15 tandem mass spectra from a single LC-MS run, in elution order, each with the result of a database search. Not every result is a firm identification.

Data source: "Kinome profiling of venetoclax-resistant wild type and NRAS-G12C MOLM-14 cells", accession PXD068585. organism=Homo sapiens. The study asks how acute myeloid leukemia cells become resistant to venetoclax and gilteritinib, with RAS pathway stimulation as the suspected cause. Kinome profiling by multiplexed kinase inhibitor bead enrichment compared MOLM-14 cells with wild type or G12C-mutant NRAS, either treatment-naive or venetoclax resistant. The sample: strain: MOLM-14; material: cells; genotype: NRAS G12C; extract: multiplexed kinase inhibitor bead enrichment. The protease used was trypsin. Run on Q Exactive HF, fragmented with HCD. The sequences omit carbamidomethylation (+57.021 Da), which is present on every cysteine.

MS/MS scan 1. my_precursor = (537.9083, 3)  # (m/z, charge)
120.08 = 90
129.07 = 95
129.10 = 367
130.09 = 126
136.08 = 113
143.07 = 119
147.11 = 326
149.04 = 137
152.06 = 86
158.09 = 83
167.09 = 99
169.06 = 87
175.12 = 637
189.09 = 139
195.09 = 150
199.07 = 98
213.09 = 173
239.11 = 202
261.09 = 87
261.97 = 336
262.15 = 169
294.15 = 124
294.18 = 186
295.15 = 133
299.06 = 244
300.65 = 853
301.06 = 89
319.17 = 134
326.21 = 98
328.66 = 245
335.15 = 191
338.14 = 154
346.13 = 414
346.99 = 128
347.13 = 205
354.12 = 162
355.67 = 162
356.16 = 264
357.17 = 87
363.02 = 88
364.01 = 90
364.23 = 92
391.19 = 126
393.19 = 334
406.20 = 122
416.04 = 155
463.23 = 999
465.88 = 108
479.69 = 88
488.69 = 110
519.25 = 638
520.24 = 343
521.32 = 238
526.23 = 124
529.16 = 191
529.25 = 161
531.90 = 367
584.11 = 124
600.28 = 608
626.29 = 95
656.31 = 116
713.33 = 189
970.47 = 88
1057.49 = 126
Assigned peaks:
ion	m/z
y1	175.12
y2	262.15
y3	391.19
y4	519.25
y5	656.31
y5(2+)	328.66
y6	713.33
y6(2+)	357.17
y9	970.47
y10	1057.49
y10(2+)	529.25
y12(2+)	626.29
y14(3+)	465.88
y1-NH3	158.09
y10-H2O(2+)	520.24
b2-H2O	199.07
a2	189.09
parent-H2O(3+)	531.90
Proposed peptide: ESGSGHSSGLGHQESR - 0.99
Calculated mass: 1610.7033 Da
Bonds covered: 10 of 15

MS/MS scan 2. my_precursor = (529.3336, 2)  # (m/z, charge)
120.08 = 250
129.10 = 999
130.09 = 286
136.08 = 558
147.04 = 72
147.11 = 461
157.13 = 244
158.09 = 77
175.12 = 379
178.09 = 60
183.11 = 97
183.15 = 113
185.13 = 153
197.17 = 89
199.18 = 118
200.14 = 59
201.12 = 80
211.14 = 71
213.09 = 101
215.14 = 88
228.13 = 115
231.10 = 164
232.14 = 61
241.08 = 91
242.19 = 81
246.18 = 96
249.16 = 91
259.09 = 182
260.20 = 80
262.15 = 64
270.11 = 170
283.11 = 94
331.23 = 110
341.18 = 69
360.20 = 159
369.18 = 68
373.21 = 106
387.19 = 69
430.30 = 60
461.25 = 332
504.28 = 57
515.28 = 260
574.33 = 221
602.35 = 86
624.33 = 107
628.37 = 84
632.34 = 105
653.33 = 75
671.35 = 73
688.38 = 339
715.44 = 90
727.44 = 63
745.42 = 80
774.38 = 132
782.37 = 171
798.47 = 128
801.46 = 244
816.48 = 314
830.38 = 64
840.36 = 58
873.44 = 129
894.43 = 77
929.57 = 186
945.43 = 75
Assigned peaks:
ion	m/z
y1	147.11
y2	260.20
y3	331.23
y4	430.30
y7	715.44
y8	816.48
y9	929.57
b2	242.19
b6	628.37
b7	727.44
b8	798.47
y1-H2O	129.10
y1-NH3	130.09
Proposed peptide: KLTGEVVALK - 0.99
Calculated mass: 1056.6543 Da
Bonds covered: 7 of 9

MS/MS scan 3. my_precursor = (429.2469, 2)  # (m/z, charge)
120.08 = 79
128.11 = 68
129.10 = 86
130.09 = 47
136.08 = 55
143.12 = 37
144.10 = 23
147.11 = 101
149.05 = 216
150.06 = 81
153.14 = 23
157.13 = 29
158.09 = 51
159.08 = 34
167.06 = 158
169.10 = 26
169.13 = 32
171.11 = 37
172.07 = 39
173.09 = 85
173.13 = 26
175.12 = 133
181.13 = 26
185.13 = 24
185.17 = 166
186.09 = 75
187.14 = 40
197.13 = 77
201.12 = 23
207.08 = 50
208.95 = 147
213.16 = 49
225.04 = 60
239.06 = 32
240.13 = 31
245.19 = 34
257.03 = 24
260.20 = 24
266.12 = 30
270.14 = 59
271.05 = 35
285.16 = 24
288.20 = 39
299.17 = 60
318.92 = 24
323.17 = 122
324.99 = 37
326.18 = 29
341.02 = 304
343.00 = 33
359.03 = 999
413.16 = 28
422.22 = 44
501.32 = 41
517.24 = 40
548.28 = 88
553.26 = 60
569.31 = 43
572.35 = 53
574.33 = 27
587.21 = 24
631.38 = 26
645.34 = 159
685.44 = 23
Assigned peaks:
ion	m/z
y1	147.11
y4	548.28
y5	645.34
y5(2+)	323.17
b2	213.16
y1-H2O	129.10
y1-NH3	130.09
a2	185.17
Proposed peptide: VLPPNW[+3.9949]K - 0.35; something else - 0.65

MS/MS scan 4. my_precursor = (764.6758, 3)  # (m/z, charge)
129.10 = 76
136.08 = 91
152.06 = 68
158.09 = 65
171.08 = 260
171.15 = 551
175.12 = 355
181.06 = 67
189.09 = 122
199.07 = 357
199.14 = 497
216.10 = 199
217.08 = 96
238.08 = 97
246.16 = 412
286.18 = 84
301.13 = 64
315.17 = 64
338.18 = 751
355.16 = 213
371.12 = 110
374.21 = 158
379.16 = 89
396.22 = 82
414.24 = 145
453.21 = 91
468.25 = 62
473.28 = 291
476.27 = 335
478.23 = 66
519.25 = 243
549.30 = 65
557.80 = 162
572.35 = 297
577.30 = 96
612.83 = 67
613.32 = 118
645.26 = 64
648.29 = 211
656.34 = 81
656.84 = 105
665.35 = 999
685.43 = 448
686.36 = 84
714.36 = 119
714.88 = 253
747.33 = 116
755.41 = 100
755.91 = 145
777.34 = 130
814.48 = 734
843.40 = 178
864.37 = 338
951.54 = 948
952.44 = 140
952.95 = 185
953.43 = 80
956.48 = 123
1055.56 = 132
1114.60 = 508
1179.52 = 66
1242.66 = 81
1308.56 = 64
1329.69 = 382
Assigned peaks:
ion	m/z
y1	175.12
y2	246.16
y5	519.25
y6	648.29
y7	777.34
y8	864.37
y11	1179.52
y12	1308.56
y17(2+)	952.44
b2	217.08
y1-NH3	158.09
b2-H2O	199.07
b4-H2O	371.12
a2	189.09
y17(2+)+i	952.95
Proposed peptide: [+42.0106]-SSGDPEQIKEDSLSEESADAR - 0.85; something else - 0.15
Calculated mass: 2291.0037 Da
Bonds covered: 10 of 20

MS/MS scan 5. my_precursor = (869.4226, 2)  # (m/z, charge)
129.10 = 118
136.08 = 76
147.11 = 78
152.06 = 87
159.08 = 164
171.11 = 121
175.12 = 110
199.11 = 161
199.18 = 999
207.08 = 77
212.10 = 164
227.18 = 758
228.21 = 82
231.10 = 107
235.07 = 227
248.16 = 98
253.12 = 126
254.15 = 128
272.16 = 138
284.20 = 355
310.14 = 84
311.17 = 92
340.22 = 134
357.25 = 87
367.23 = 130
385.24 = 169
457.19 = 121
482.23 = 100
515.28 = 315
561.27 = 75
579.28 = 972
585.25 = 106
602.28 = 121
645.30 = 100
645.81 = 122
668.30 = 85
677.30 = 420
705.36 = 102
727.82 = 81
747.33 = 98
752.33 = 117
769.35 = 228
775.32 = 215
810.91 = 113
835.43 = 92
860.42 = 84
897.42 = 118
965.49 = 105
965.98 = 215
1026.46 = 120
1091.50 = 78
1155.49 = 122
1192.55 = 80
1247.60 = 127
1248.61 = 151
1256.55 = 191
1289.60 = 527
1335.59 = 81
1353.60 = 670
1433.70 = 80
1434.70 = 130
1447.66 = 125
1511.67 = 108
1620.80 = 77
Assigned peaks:
ion	m/z
y1	147.11
y2	248.16
y4	482.23
y5	579.28
y6	769.35
y7	897.42
y8	1026.46
y9	1155.49
y10	1256.55
y11	1353.60
y11(2+)	677.30
y12(2+)	727.82
y13	1511.67
b2	227.18
b3	284.20
b4	385.24
y1-H2O	129.10
y5-CH4SO	515.28
y5-H2O	561.27
y6-CH4SO	705.36
y6-NH3	752.33
y9-CH4SO	1091.50
y10-CH4SO	1192.55
y11-CH4SO	1289.60
y11-H2O	1335.59
y11-CH4SO(2+)	645.30
y11-H2O(2+)	668.30
y13-CH4SO	1447.66
y13-H2O(2+)	747.33
b4-H2O	367.23
a2	199.18
a4	357.25
parent-H2O(2+)	860.42
int GT	159.08
int LG	171.11
int TP	199.11
int SM[+15.9949]-CO	207.08
int TE	231.10
int SM[+15.9949]	235.07
int LGT-H2O	254.15
int LGT	272.16
int PTEE	457.19
int PTEEQ	585.25
int PTEEQW[+3.9949]	775.32
y11-CH4SO(2+)+i	645.81
Proposed peptide: LLGTPTEEQW[+3.9949]PSM[+15.9949]TK - 0.90
Calculated mass: 1736.8291 Da
Bonds covered: 12 of 14

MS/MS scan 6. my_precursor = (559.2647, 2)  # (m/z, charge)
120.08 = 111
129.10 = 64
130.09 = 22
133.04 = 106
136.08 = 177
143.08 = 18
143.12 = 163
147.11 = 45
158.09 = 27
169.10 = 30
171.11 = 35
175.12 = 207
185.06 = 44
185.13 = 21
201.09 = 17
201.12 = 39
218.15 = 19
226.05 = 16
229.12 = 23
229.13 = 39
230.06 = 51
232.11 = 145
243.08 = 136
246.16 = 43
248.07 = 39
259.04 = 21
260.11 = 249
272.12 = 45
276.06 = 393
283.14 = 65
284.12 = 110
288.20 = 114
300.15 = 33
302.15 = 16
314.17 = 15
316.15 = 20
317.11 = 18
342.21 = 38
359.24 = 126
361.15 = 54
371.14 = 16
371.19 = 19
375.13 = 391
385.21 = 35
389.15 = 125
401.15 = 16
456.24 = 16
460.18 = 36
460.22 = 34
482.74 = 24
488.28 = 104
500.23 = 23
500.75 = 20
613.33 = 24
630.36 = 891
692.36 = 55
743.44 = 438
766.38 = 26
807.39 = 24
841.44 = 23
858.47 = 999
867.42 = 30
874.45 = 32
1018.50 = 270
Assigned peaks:
ion	m/z
y1	147.11
y2	218.15
y6	692.36
y7	807.39
y1-H2O	129.10
y1-NH3	130.09
y2-NH3	201.12
a2	283.14
F immonium	120.08
Y immonium	136.08
Proposed peptide: YFDPEFTAK - 0.60; something else - 0.40

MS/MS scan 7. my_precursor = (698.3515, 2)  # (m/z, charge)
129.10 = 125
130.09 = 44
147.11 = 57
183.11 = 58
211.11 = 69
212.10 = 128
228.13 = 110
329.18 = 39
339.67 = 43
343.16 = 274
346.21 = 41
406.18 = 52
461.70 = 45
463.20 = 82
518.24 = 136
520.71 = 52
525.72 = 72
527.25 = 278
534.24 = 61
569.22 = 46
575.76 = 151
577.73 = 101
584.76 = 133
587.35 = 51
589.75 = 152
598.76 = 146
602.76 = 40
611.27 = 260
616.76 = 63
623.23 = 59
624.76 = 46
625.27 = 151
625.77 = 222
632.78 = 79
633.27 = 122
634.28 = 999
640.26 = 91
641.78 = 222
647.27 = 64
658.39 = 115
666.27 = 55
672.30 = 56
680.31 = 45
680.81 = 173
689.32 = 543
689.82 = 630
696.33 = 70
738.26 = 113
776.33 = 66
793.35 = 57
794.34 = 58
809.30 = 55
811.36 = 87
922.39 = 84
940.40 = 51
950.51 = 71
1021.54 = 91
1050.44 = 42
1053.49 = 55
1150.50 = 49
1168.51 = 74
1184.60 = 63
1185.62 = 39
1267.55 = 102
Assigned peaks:
ion	m/z
y9	950.51
y10	1021.54
y11	1184.60
b2	212.10
b6	647.27
b7	794.34
b7-H2O	776.33
Proposed peptide: PNYASNFSVIGAR - 0.60; something else - 0.40

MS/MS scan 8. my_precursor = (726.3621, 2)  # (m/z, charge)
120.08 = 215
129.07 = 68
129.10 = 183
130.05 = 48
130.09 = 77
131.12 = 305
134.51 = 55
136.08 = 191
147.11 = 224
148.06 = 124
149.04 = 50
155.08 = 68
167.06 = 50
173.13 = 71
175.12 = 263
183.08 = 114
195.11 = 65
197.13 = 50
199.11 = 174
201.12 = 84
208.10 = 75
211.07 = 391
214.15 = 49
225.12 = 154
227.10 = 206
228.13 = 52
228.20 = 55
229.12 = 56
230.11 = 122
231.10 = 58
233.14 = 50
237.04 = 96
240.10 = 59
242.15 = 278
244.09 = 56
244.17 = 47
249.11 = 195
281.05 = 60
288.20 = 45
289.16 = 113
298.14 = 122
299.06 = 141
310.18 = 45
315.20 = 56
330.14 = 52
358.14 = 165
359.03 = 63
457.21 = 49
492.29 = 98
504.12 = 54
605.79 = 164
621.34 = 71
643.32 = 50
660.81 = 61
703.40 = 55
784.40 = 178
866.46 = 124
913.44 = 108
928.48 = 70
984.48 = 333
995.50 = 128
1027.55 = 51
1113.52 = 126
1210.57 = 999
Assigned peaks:
ion	m/z
y1	175.12
y2	288.20
y4	492.29
y5	621.34
y6	784.40
y7	913.44
y8	984.48
y9	1113.52
y10	1210.57
y10(2+)	605.79
b2	242.15
y11-H2O(2+)	660.81
b2-NH3	225.12
a2	214.15
int PE-CO	199.11
int PE	227.10
int PEA	298.14
F immonium	120.08
Y immonium	136.08
Proposed peptide: IQPEAEYQ[+0.9840]GFLR - 0.99
Calculated mass: 1450.7092 Da
Bonds covered: 9 of 11

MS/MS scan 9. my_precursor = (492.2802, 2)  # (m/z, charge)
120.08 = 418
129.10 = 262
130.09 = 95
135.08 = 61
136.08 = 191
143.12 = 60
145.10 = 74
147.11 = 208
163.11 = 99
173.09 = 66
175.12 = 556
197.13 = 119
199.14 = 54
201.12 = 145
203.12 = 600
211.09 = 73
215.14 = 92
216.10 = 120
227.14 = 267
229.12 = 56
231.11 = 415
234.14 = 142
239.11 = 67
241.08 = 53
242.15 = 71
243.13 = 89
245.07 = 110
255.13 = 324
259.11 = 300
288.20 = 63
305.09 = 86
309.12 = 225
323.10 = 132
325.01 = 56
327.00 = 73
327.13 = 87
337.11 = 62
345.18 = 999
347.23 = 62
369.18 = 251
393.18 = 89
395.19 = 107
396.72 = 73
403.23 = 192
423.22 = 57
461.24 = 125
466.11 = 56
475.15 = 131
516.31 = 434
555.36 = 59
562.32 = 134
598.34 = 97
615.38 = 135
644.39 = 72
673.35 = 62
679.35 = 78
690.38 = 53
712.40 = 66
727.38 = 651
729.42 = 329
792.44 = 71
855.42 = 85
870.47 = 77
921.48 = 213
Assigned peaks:
ion	m/z
y1	175.12
y3	403.23
y4	516.31
y5	615.38
y6	729.42
b2	255.13
b3	369.18
y6-NH3	712.40
a2	227.14
Proposed peptide: [+26.0157]-LDNVLLDR - 0.80; something else - 0.20

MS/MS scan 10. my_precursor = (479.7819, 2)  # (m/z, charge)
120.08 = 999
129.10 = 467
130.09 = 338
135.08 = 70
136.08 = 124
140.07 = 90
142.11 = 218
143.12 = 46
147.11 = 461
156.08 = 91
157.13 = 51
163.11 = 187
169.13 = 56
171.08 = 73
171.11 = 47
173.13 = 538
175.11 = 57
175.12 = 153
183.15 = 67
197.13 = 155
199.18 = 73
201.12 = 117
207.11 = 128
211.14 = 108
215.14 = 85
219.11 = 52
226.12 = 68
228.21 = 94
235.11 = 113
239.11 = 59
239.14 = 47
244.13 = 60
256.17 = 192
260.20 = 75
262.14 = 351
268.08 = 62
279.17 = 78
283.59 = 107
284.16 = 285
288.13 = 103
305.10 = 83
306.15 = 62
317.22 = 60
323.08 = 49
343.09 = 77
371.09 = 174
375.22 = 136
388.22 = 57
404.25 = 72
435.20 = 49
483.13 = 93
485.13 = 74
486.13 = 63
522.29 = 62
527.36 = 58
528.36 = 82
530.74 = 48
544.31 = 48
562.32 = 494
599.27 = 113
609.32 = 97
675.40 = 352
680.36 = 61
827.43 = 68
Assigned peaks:
ion	m/z
y1	147.11
y2	260.20
y3	317.22
y4	404.25
y6	562.32
y7	675.40
b2	171.08
b3	284.16
y1-H2O	129.10
y1-NH3	130.09
y6-H2O	544.31
a3	256.17
Proposed peptide: [+42.0106]-GALLGTSGLK - 0.85; something else - 0.15
Calculated mass: 957.5495 Da
Bonds covered: 7 of 9

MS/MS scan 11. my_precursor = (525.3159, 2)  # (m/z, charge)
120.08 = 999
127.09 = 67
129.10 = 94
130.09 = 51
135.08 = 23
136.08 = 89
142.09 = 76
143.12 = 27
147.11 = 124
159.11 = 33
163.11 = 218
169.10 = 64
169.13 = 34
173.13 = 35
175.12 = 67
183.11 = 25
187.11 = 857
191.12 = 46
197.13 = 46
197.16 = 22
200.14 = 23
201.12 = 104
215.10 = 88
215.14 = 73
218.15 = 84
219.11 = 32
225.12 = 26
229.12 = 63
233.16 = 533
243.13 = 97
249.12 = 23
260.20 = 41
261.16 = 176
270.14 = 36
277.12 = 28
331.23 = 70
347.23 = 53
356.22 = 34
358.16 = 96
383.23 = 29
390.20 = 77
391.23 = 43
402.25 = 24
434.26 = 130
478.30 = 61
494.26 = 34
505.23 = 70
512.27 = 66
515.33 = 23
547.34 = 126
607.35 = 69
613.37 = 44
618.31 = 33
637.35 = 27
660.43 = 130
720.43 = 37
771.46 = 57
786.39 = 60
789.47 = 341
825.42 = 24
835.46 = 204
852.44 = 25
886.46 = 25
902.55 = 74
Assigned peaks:
ion	m/z
y1	147.11
y2	260.20
y3	347.23
y4	434.26
y5	547.34
y6	660.43
y7	789.47
y8	902.55
b2	261.16
b3	390.20
y1-H2O	129.10
y1-NH3	130.09
y7-H2O	771.46
a2	233.16
int IS-CO	173.13
int IS-H2O	183.11
int IS	201.12
int LE-CO	215.14
int LE-H2O	225.12
int LE	243.13
int LEI	356.22
F immonium	120.08
Proposed peptide: FLEIISSIK - 0.99
Calculated mass: 1048.6168 Da
Bonds covered: 8 of 8

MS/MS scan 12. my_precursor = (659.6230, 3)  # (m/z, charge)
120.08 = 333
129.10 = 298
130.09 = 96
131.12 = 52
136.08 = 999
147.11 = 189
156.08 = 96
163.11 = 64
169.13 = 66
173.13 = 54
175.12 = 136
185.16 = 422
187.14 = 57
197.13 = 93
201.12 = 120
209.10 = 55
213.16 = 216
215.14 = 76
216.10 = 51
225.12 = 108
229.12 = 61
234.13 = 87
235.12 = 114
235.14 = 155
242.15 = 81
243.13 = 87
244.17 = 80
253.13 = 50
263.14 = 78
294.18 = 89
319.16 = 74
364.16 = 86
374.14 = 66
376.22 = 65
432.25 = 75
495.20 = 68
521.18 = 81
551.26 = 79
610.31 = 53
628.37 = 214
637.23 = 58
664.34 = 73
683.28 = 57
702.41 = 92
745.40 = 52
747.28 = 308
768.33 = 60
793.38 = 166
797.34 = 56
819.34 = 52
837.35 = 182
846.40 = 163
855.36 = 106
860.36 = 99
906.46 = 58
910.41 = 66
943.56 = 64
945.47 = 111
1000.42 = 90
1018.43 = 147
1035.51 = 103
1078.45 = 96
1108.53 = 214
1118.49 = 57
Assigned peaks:
ion	m/z
y4	521.18
y6	747.28
y6(2+)	374.14
y7	860.36
b2	235.12
b6	768.33
b7	855.36
b8	1018.43
y6-CH4SO	683.28
b5-H2O	637.23
b7-H2O	837.35
b8-H2O	1000.42
int PEH	364.16
int YVL	376.22
Y immonium	136.08
Proposed peptide: HPW[+3.9949]DDISYVLPEHM[+15.9949]SM - 0.35; something else - 0.65

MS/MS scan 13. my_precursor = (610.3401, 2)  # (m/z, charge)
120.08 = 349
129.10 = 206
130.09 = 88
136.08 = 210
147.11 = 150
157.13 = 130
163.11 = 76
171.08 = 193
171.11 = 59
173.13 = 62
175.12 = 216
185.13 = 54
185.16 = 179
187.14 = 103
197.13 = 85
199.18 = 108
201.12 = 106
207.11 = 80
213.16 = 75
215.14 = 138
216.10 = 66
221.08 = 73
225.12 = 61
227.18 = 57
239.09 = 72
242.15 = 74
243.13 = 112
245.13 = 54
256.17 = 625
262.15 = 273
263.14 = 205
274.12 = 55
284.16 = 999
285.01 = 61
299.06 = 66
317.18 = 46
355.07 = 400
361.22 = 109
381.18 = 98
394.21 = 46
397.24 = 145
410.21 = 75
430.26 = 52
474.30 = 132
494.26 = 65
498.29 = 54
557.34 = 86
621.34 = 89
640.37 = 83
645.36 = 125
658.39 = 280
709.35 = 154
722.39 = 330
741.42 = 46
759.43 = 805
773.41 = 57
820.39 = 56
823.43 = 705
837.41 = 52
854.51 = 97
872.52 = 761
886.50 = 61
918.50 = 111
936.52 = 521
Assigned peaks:
ion	m/z
y1	175.12
y2	262.15
y3	361.22
y4	474.30
y5	621.34
y6	722.39
y7	823.43
y8	936.52
b2	171.08
b3	284.16
b4	397.24
b5	498.29
y2-NH3	245.13
y5-CH4SO	557.34
y6-CH4SO	658.39
y7-CH4SO	759.43
y8-CH4SO	872.52
y8-H2O	918.50
a3	256.17
int AI-CO	157.13
int AI	185.13
int LV-CO	185.16
int LT-CO	187.14
int LT-H2O	197.13
int IL-CO	199.18
int LV	213.16
int LT	215.14
int IL	227.18
Proposed peptide: [+42.0106]-GAILTTM[+15.9949]LVSR - 0.85; something else - 0.15
Calculated mass: 1218.6642 Da
Bonds covered: 9 of 10

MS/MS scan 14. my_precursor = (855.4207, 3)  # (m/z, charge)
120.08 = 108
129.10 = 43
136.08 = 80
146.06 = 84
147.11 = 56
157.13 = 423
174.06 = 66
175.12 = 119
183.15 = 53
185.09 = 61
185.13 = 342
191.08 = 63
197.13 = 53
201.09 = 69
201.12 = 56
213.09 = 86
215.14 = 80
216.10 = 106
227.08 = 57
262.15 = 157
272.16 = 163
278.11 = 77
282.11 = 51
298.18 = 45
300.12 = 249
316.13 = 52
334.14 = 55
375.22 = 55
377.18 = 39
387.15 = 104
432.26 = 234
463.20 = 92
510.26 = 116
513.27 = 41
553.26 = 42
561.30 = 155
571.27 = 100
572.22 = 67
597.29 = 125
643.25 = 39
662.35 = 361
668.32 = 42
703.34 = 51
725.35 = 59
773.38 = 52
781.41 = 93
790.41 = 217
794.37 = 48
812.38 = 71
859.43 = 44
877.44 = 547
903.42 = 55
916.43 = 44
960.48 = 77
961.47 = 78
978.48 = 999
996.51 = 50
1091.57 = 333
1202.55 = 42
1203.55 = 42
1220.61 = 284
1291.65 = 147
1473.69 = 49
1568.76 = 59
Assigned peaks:
ion	m/z
y1	175.12
y2	262.15
y4	432.26
y5	561.30
y6	662.35
y7	790.41
y8	877.44
y9	978.48
y10	1091.57
y11	1220.61
y12	1291.65
y14	1568.76
b2	185.13
b3	272.16
b6	571.27
b7	668.32
b8	781.41
b10	996.51
b14	1473.69
y7-NH3	773.38
y8-H2O	859.43
y9-H2O	960.48
y9-NH3	961.47
b6-H2O	553.26
a2	157.13
int SP	185.09
int IT-H2O	197.13
int AE	201.09
int IS	201.12
int PD	213.09
int IT	215.14
int SQ	216.10
int SW[+3.9949]	278.11
int SPD-H2O	282.11
int ISP	298.18
int SPD	300.12
int SPDS	387.15
int PDSPI	510.26
int PISQS	513.27
int PDSPIS	597.29
int PISQSW[+3.9949]	703.34
Proposed peptide: AISPDSPISQSW[+3.9949]AEITSQTEGLSR - 0.85; something else - 0.15
Calculated mass: 2563.2402 Da
Bonds covered: 17 of 23

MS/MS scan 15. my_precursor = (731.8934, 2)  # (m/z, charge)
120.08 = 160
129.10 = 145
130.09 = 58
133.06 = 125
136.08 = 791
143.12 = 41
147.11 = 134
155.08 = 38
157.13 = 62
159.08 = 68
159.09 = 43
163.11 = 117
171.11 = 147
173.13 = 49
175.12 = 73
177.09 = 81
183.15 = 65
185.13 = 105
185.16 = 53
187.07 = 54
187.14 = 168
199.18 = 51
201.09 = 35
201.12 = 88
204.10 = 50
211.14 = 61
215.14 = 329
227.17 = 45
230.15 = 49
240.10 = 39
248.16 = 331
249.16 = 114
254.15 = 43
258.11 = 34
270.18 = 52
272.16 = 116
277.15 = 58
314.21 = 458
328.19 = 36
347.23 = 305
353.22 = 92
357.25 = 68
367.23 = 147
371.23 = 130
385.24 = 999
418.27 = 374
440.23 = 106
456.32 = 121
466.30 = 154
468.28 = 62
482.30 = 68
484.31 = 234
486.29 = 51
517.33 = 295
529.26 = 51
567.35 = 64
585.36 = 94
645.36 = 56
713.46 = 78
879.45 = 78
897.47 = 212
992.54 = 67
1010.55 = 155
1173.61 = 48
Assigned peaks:
ion	m/z
y2	177.09
b2	171.11
b5	529.26
b9	897.47
b10	1010.55
b11	1173.61
y2-H2O	159.08
b9-H2O	879.45
b10-H2O	992.54
a2	143.12
a3	272.16
int LSAL	385.24
int PLSAL	482.30
int PLSALY	645.36
Y immonium	136.08
Proposed peptide: VAEQTPLSALYLAS - 0.90
Calculated mass: 1461.7715 Da
Bonds covered: 6 of 13